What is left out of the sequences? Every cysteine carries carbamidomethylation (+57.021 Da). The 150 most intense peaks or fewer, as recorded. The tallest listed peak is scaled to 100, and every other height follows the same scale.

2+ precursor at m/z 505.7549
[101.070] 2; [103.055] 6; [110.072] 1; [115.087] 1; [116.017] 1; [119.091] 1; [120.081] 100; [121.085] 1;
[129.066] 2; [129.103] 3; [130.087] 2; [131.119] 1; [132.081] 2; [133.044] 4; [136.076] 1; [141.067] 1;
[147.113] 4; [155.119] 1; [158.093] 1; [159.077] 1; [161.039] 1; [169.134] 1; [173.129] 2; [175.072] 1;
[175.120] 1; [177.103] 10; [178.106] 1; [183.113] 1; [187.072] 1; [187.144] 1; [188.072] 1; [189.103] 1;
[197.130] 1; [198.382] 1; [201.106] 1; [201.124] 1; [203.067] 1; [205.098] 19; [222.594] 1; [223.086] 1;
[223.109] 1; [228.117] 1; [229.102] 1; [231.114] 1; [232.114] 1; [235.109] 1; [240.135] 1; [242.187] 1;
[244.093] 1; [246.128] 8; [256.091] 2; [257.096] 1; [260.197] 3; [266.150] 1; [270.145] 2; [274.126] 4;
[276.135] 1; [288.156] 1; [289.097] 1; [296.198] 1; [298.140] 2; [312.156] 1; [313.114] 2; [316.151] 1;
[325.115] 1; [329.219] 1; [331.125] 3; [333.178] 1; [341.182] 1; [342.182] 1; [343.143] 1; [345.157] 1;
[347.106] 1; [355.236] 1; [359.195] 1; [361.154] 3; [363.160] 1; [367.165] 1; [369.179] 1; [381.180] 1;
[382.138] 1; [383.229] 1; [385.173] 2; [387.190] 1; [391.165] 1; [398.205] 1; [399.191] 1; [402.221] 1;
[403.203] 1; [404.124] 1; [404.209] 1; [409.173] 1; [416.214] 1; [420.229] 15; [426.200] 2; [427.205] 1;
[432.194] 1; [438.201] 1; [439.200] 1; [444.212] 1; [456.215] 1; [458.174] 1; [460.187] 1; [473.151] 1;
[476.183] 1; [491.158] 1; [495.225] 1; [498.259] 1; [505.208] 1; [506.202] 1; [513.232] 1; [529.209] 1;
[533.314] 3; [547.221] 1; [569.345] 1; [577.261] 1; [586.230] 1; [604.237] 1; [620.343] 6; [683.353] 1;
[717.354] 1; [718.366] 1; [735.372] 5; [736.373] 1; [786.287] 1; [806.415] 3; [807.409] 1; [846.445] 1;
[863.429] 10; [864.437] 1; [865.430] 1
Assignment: FGADSICIK (0.99)
Mods: only the fixed ones
Share of listed intensity explained: 79%
Bond coverage: 8 of 8
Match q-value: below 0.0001
Fragment annotation: internal GA-CO 101.070, immonium F 120.081, immonium F 13C 121.085, internal GA 129.066, y1-H2O 129.103, y1-NH3 130.087, immonium C(cam) 133.044, y1 147.113, internal AD-CO 159.077, internal SI-CO 173.129, internal DS-CO 175.072, a2 177.103, a2 13C 178.106, internal SI-H2O 183.113, internal AD 187.072, internal SI 201.124, internal DS 203.067, b2 205.098, y2-H2O 242.187, internal GAD 244.093, y2 260.197, b3 276.135, internal DSI-H2O 298.140, internal DSI 316.151, internal GADS 331.125, internal SIC-H2O 343.143, internal SIC 361.154, internal ADSI 387.190, b4 391.165, y3-H2O 402.221, y3-NH3 403.203, y3-NH3 13C 404.209, y3 420.229, b5-H2O 460.187, internal DSIC 476.183, y4 533.314, y5 620.343, y6 735.372, y6 13C 736.373, y7 806.415, y8 863.429, y8 13C 864.437

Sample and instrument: Comparative genomics of bovine digital dermatitis treponemes, human treponemes and a bovine gastrointestinal treponeme, supported by shotgun proteomics of the sequenced strains grown in routine culture. Proteomes were used to confirm expression of genes unique to bovine strains, such as the phosphate utilisation cluster and the mannuronic acid sugar pathway. Sample details: material: cell pellet. For digestion, trypsin was used. MS used: Q Exactive.